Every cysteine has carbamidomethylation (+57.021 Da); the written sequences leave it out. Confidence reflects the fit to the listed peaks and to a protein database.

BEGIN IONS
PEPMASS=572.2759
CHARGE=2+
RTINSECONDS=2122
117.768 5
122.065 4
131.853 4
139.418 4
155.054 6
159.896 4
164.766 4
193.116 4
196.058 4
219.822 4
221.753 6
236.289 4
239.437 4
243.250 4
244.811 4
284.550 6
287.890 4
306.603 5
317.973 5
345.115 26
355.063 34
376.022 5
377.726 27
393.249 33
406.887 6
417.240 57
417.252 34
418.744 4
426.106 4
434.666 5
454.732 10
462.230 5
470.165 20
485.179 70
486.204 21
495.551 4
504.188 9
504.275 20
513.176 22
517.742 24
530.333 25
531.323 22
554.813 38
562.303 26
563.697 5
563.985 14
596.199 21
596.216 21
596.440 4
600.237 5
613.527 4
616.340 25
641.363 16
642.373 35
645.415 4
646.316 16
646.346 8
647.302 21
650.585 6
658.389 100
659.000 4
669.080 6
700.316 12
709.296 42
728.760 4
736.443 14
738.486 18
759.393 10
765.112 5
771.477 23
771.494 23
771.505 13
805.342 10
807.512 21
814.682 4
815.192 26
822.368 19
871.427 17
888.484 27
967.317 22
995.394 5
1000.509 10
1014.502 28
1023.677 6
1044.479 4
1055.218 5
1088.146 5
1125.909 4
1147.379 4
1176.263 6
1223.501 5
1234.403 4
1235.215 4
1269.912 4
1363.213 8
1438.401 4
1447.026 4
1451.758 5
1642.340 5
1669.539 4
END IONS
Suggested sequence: EY[Phospho]IQILER
Reliability: confident, 99%
Mods: phosphorylation on Y2
Precursor mass error: -0.0 ppm
Backbone bonds with an ion: 5 of 7
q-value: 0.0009
Organism: Homo sapiens
Precursor neutral mass: 1142.537 Da
Order taken from the database: L6-R8
Matched peaks: 355.063 is b2-H2O, 377.726 is y6-NH3²⁺, 417.240 is y3, 485.179 is internal Y[Phospho]IQ, 530.333 is y4, 596.216 is b4-H2O, 641.363 is y5-NH3, 658.389 is y5, 709.296 is b5-H2O, 771.477 is y6, 822.368 is b6-H2O, 1014.502 is y7

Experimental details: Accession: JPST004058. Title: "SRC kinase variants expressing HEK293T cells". In terms of species, the sample is from Homo sapiens. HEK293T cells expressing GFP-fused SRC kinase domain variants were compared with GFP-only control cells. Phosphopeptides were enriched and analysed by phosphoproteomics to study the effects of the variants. Sample details: strain: HEK293T; material: cell lysate; extract: TiO2 phosphopeptide enrichment. Proteolytic enzyme: trypsin.